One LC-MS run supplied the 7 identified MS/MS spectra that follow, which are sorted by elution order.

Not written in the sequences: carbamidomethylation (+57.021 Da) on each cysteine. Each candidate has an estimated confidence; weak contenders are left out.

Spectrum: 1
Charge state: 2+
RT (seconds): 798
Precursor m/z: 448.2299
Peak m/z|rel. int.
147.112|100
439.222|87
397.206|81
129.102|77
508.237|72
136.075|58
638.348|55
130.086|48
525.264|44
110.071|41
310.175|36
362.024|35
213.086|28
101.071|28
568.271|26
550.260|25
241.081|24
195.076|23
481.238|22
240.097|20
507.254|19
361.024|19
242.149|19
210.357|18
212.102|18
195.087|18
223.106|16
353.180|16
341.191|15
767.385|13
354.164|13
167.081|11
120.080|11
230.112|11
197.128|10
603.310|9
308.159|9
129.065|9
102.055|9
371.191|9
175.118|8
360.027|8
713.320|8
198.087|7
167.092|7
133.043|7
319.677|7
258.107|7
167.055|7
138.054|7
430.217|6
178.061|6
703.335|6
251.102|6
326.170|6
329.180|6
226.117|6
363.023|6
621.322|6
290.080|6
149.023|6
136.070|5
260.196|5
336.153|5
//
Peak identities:
y1 147.112
precursor-H2O²⁺ 439.222
y3 397.206
y1-H2O 129.102
y4-NH3 508.237
imm Y 136.075
y5 638.348
y1-NH3 130.086
y4 525.264
y2 310.175
a1 101.071
b5-H2O 568.271
b2-NH3 241.081
b4-H2O 481.238
b2-H2O 240.097
y4-H2O 507.254
internal-LQ 242.149
internal-SY-CO 223.106
b3-H2O 353.180
y6 767.385
b3-NH3 354.164
a2 230.112
imm E 102.055
b3 371.191
y5²⁺ 319.677
b2 258.107
internal-SY 251.102
internal-LQS 329.180
y5-NH3 621.322
Ranking:
  QELQSYK (very strong, 99%)
Precursor mass error: +0.6 ppm
Matched intensity: 69%
Cleavages seen: 6 of 6

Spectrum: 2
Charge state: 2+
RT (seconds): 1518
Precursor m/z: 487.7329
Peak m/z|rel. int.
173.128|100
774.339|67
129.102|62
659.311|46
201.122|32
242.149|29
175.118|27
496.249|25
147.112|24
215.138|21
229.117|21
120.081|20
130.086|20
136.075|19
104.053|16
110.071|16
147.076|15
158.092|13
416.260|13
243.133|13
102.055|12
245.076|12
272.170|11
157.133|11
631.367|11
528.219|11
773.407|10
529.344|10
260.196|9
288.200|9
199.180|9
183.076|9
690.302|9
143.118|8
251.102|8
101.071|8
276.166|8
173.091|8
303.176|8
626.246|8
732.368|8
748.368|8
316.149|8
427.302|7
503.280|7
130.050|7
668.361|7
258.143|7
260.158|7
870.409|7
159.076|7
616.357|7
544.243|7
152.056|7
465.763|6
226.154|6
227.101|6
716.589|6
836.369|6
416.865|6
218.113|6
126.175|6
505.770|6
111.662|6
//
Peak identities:
a2 173.128
y6 774.339
y5 659.311
b2 201.122
y1 175.118
y4 496.249
imm Y 136.075
y1-NH3 158.092
y2 276.166
b3 316.149
Ranking:
  SLDYGYTR (very strong, 98%)
Precursor mass error: +0.8 ppm
Matched intensity: 36%
Cleavages seen: 5 of 7

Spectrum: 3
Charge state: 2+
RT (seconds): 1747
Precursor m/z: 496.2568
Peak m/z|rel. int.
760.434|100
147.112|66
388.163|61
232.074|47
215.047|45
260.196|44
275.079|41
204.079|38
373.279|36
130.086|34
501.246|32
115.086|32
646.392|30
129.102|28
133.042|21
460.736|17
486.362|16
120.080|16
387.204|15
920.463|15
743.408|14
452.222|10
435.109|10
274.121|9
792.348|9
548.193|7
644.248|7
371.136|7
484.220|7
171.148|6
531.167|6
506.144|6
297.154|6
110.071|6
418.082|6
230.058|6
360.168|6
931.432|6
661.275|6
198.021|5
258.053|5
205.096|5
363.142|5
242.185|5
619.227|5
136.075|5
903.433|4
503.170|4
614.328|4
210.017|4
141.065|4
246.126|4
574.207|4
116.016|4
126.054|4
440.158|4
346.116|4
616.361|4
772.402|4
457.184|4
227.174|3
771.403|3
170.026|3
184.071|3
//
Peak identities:
y6 760.434
y1 147.112
internal-NCL 388.163
b2 232.074
y2 260.196
internal-CN 275.079
a2 204.079
y3 373.279
y1-NH3 130.086
internal-NCLL 501.246
y5 646.392
y1-H2O 129.102
imm C(cam) 133.042
y7²⁺ 460.736
y4 486.362
internal-CLL 387.204
y7 920.463
y6-NH3 743.408
y7-NH3²⁺ 452.222
internal-CNC 435.109
internal-CL 274.121
internal-CNCL 548.193
b4 506.144
y2-H2O 242.185
b5 619.227
y7-NH3 903.433
internal-CL-CO 246.126
b3 346.116
internal-LL 227.174
Ranking:
  ACNCLLLK (very strong, 99%)
Precursor mass error: -0.0 ppm
Matched intensity: 74%
Cleavages seen: 7 of 7

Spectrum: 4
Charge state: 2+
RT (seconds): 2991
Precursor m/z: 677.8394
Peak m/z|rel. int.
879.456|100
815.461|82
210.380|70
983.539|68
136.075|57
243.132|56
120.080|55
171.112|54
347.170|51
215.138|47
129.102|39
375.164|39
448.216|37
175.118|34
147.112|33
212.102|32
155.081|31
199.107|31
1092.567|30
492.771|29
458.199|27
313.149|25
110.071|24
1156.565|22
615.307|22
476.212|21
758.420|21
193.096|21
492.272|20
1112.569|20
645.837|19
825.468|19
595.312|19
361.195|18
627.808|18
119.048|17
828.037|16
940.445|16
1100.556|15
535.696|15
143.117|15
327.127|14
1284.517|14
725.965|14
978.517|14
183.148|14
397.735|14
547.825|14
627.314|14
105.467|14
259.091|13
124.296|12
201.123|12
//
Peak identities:
y7 879.456
y7-CH4SO 815.461
imm Y 136.075
imm F 120.080
a2 171.112
y1-H2O 129.102
internal-PGGY 375.164
a5 448.216
y1 147.112
internal-PGG 212.102
b2 199.107
y10-CH4SO 1092.567
b5-H2O 458.199
b4 313.149
y10 1156.565
b5 476.212
precursor-CH4SO²⁺ 645.837
y11-CH4SO²⁺ 595.312
y11²⁺ 627.314
Ranking:
  TPGGYPLEFM[Oxidation]VK (strong, 90%)
Precursor mass error: +0.3 ppm
Matched intensity: 48%
Cleavages seen: 5 of 11

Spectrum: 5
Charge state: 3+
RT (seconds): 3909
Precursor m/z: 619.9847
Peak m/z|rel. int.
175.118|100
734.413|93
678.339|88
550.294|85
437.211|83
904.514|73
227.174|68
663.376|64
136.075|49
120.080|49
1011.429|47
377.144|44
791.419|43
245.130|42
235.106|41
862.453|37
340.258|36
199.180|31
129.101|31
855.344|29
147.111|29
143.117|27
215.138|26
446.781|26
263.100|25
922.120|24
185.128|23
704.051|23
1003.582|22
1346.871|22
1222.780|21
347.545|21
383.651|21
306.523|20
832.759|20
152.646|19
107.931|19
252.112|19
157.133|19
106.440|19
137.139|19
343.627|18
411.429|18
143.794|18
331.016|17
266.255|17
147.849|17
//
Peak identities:
y1 175.118
y6 734.413
y4 550.294
y3 437.211
y8 904.514
internal-LL 227.174
y5 663.376
imm Y 136.075
imm F 120.080
b9 1011.429
internal-LL-CO 199.180
b7 855.344
internal-LA 185.128
y9 1003.582
b6-H2O²⁺ 383.651
internal-LA-CO 157.133
Ranking:
  KEEYM[Oxidation]SAVGLALLFDR (very strong, 99%)
Precursor mass error: -1.1 ppm
Matched intensity: 50%
Cleavages seen: 8 of 15
Probable second peptide in the scan: DFNAIMLQMR/2 at m/z 619.81, with b2 263.100, b3 377.144, y5 678.339, y6 791.419, y7 862.453

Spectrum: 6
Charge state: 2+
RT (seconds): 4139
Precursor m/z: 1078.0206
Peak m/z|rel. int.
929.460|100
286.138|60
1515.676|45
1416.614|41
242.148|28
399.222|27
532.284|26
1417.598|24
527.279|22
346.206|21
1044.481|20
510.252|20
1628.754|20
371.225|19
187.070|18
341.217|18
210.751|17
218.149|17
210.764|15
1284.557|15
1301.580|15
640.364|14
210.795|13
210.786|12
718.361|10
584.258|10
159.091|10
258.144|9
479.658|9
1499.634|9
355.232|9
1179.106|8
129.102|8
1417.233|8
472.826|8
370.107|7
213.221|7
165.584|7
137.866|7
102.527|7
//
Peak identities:
y7 929.460
b3 286.138
y12 1515.676
y11 1416.614
internal-LQ 242.148
b4 399.222
y4 532.284
b5 527.279
y3 346.206
y8 1044.481
b5-NH3 510.252
y13 1628.754
a4 371.225
b2 187.070
internal-VLQ 341.217
y2 218.149
y10-NH3 1284.557
y10 1301.580
b6 640.364
y5 718.361
internal-PNWW 584.258
imm W 159.091
a3 258.144
internal-LQI 355.232
y1-H2O 129.102
Ranking:
  GEVLQIVDQEDPNWWQAK (strong, 90%)
Precursor mass error: -5.4 ppm
Matched intensity: 79%
Cleavages seen: 13 of 17

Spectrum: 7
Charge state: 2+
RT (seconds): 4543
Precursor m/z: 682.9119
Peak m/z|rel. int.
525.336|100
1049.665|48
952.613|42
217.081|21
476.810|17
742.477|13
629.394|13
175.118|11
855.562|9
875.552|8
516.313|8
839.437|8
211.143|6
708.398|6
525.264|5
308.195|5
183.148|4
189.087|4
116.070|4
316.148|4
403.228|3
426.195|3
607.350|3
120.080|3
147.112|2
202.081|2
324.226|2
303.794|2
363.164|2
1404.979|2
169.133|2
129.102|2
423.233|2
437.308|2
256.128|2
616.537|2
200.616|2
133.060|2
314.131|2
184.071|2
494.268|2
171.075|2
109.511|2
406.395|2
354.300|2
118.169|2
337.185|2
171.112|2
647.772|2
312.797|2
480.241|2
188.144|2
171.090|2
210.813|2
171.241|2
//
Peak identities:
y9²⁺ 525.336
y9 1049.665
y8 952.613
b2 217.081
y8²⁺ 476.810
y6 742.477
y5 629.394
y1 175.118
y7 855.562
y4 516.313
internal-PL 211.143
internal-PPL 308.195
internal-PL-CO 183.148
a2 189.087
b3 316.148
y3 403.228
internal-PLL 324.226
internal-PLLL 437.308
Ranking:
  TDVPPLLLILDR (very strong, 99%)
Precursor mass error: +1.3 ppm
Matched intensity: 76%
Cleavages seen: 9 of 11

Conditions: Taxon: Actinia fragacea. Sample conditions: extract: SDT buffer protein extract, trypsin digest. The digest was prepared with trypsin. The instrument was Q Exactive HF.